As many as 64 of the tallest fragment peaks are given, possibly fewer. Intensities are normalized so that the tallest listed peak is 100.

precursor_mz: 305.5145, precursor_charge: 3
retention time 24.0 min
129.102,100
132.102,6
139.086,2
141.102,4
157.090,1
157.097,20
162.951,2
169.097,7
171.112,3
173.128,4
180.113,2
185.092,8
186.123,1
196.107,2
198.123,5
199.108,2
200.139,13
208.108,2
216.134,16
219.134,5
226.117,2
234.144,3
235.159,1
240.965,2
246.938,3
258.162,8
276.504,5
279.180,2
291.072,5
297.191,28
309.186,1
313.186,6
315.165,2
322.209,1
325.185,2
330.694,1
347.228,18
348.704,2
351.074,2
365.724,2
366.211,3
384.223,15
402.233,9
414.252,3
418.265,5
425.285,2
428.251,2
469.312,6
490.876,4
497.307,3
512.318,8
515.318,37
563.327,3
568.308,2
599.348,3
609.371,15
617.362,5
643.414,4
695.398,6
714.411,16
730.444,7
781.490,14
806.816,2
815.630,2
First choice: SPSKPAKSL (99%)
Modified residues: none
Molecular formula: C40H71N11O13
Calculated mass: 913.5233 Da
Precursor mass error: -1.8 ppm
Explained intensity: 42%
Bonds covered: 8 of 8
Source protein: Vacuolar fusion protein CCZ1 homolog (CCZ1, P86791)
Location: 76-84
Species: Homo sapiens
Neutral mass: 913.522 Da
Order taken from the database: none
Annotated peaks:
- 515.318: y5+
- 297.191: int. KPA
- 157.097: a2+
- 347.228: y3+
- 609.371: int. PSKPAK
- 384.223: int. SKPA
- 185.092: b2+
- 258.162: y5++
- 730.444: y7+
- 313.186: int. PSK
- 132.102: y1+
- 418.265: y4+
- 276.504: y8+++
- 219.134: y2+
- 643.414: y6+
- 497.307: y5-H2O+
- 414.252: y8++
- 348.704: b7++
- 568.308: b6+
- 425.285: int. KPAK
- 365.724: y7++
- 322.209: y6++

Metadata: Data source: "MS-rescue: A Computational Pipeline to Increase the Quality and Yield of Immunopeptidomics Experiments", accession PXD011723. Sample: Homo sapiens. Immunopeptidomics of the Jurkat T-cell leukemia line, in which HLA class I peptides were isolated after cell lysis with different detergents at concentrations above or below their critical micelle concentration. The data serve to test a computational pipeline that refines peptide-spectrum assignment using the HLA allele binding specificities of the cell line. Conditions of this sample: strain: Jurkat; material: cells; health: T-cell acute lymphoblastic leukemia; treatment: lysis with Triton X-100; dose: 0.113% (w/v); detergent concentration: high relative to critical micelle concentration; extract: HLA class I immunoprecipitation (W6/32); fraction: pooled odd fractions. Protease treatment was omitted before the peptides were measured. MS used: Orbitrap Fusion Lumos.